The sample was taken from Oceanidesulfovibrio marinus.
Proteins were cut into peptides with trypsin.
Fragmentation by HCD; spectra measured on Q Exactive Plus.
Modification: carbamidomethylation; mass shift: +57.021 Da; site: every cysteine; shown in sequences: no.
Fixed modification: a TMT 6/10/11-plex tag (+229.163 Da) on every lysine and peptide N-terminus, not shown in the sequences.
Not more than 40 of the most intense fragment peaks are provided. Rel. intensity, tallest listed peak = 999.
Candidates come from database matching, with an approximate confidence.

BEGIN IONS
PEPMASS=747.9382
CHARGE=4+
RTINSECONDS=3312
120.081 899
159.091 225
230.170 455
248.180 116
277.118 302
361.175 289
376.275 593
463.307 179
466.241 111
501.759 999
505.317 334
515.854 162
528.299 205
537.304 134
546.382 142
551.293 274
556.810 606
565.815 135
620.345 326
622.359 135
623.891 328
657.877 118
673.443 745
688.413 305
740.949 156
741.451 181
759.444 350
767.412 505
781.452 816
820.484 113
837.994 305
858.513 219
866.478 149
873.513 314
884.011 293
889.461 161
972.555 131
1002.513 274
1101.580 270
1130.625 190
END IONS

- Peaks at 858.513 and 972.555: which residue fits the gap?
  A gap of 114.042 fits asparagine (N), residue mass 114.043.

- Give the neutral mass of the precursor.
  2987.724 Da, where the mass equals 4 times (m/z − 1.00728).

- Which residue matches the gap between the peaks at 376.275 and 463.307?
  The gap amounts to 87.032; the matching residue is serine (S) at residue mass 87.032.

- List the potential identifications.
  1) LSLTDVNTGLAIWESEKPISK (confidence 99%)

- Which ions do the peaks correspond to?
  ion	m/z
Imm-W	159.091
whole tag	230.170
y1	376.275
y2	463.307
y5++	515.854
y7++	623.891
y4	673.443
y8++	688.413
b5	759.444
y9++	781.452
y10++	837.994
b6	858.513
y11++	873.513
b7	972.555
b9	1130.625

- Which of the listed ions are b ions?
  b5, b6, b7 and b9.

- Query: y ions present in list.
  y1, y2, y4, y5, y7, y8, y9, y10 and y11.

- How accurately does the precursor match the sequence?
  The calculated value is m/z 747.9361, and the resulting error is +2.8 ppm.

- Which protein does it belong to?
  Penicillin-binding protein activator LpoB (lpoB, A0A6P1ZD18), residues 175 to 195.